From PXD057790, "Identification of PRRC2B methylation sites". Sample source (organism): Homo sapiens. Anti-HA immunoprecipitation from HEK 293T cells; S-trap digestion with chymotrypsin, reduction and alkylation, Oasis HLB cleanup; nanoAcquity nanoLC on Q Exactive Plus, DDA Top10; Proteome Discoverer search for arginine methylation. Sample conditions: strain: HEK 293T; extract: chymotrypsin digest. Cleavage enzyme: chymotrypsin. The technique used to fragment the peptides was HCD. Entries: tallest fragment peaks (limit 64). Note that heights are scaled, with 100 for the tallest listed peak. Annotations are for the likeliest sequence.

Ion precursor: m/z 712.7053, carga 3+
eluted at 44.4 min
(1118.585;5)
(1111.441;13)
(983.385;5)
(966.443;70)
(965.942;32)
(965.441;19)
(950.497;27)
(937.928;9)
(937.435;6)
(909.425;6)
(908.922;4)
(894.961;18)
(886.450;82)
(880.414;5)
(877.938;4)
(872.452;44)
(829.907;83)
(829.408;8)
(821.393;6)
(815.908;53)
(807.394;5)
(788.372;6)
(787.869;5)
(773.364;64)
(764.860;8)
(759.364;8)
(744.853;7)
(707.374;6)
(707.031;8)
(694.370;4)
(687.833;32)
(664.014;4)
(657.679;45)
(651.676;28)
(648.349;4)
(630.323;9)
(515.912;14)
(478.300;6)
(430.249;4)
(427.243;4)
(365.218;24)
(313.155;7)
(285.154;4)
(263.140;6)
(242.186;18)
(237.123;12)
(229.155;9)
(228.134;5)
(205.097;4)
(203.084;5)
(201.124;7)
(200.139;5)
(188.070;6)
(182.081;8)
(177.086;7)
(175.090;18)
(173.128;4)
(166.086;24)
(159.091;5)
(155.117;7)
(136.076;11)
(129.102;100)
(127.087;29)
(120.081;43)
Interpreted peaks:
m/z 166.086: y1+ +F
m/z 237.123: y2+ +A
m/z 365.218: y3+ +K
m/z 478.300: y4+ +I
m/z 427.243: b7++
m/z 630.323: b10++ +YNE
m/z 687.833: b11++ +D
m/z 744.853: b12++ +N
m/z 773.364: b13++ +G
m/z 829.907: b14++ +I
m/z 886.450: b15++ +I
m/z 950.497: b16++ +K
m/z 821.393: b14-NH3++
m/z 877.938: b15-NH3++
m/z 707.031: prec-NH3+++
m/z 285.154: internal NGI
m/z 120.081: immonium F
m/z 136.076: immonium Y
Top candidate: RRGPC(+57.02)IIYNEDNGIIKAF
Probability: 99%
Alternatives: none
Formula: C94H150N28O27S | Theoretical neutral mass: 2135.0946 Da | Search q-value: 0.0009 | Taxon: Homo sapiens | Order taken from the database: R1-I7, Y8-E10